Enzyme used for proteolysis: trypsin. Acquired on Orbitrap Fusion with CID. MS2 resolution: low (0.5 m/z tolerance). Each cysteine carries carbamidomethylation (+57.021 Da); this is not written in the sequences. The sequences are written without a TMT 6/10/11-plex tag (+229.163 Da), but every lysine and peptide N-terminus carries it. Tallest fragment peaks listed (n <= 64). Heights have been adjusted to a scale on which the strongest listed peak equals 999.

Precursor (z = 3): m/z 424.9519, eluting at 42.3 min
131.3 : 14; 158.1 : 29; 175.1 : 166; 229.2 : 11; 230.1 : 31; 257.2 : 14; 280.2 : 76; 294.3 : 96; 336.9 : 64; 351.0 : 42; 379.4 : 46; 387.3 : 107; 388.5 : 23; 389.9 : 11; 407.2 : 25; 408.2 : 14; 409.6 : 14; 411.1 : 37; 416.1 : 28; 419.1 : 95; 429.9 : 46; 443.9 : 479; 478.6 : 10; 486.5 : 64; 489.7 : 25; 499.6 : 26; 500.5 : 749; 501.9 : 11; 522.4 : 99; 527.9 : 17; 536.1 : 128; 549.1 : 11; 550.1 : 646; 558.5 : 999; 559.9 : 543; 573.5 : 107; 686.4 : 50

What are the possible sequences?
KIGELVR
Match confidence: secure

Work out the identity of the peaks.
158.1: y1-17, 175.1: y1, 294.3: b1^2, 351.0: b2^2, 379.4: b3^2, 387.3: y3, 388.5: y3 iso1, 419.1: precursor-18^3, 443.9: b4^2, 500.5: b5^2, 550.1: b6^2, 573.5: y5, 686.4: y6

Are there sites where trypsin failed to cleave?
Missed cleavage count: 1; located after K1.

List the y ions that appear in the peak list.
y1, y3, y5 and y6.

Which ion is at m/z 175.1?
That peak, m/z 175.1, is y1: the last residue (R), charge 1+.